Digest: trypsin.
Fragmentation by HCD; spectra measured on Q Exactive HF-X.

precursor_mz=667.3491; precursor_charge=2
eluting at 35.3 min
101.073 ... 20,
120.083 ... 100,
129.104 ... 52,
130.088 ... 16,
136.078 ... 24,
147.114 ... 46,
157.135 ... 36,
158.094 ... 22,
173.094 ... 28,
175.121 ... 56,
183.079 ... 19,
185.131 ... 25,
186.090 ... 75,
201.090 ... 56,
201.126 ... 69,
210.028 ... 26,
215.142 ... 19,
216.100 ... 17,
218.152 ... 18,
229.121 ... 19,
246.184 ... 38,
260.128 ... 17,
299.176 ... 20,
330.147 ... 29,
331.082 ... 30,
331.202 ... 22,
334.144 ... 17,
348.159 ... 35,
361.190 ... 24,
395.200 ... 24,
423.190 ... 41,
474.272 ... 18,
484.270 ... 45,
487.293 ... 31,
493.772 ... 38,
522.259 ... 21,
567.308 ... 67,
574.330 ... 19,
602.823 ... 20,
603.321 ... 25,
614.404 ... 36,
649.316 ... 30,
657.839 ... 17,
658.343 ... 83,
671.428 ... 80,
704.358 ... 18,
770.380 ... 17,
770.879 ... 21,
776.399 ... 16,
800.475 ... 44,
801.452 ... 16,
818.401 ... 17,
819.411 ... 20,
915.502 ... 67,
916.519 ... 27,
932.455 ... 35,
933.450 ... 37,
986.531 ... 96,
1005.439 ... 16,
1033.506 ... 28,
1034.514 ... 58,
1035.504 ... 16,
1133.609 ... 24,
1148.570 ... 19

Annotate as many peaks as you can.
- 120.083: immonium F
- 158.094: y1-NH3+
- 173.094: a2+
- 175.121: y1+
- 183.079: b2-H2O+
- 201.090: b2+
- 215.142: int(TL)
- 330.147: b3-H2O+
- 334.144: int(FAN[Deamidated])
- 348.159: b3+
- 493.772: y9++
- 567.308: y10++
- 602.823: y11++
- 603.321: y11++ iso1
- 614.404: y5+
- 658.343: precursor-H2O++
- 671.428: y6+
- 800.475: y7+
- 915.502: y8+
- 986.531: y9+
- 1133.609: y10+

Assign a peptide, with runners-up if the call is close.
1) EAFAN[Deamidated]EGPTLKR | secure

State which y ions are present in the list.
y1, y5, y6, y7, y8, y9, y10 and y11.

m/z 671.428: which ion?
The annotation at m/z 671.428 is y6+, which stands for the last 6 residues (GPTLKR), charge 1+.

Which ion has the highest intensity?
The ion observed at m/z 120.083 is immonium F. It represents the immonium ion of phenylalanine.